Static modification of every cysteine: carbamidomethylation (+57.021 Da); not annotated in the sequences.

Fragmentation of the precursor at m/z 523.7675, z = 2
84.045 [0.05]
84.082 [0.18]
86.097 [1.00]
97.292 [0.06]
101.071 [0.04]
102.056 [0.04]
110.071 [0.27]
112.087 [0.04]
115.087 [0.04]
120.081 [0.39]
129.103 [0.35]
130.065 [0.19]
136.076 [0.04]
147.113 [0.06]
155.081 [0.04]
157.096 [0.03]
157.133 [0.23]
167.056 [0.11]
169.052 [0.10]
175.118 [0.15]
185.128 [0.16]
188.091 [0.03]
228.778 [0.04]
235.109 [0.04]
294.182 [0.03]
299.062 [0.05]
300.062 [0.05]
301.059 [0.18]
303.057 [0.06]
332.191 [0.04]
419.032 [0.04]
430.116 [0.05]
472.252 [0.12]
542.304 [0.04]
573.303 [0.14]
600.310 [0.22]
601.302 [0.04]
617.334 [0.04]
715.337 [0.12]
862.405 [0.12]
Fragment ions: y1+ 175.118, y4+ 472.252, y6+ 600.310, y7+ 715.337, y8+ 862.405, b2+ 185.128, a2+ 157.133, imm(E-H2O) 84.045, imm(L/I) 86.097, imm(E) 102.056, imm(R-NH3) 112.087, imm(F) 120.081
Proposed peptide: IAFDGAPAER (prob. 0.99)
Modified residues: none | Chemical formula: C46H71N13O15 | Theoretical neutral mass: 1045.5193 Da | Error: +1.1 ppm | Intensity explained: 53% | Protein match: Acyl-CoA dehydrogenase, short-chain specific (CCNA_02564, A0A0H3CA38) | Position in protein: 202-211 | Taxon: Caulobacter vibrioides | Neutral mass: 1045.520 Da

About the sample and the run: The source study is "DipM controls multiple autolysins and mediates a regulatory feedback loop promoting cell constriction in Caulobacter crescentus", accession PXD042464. The sample derives from Caulobacter vibrioides. enzyme=trypsin. Acquired on Q Exactive Plus with HCD.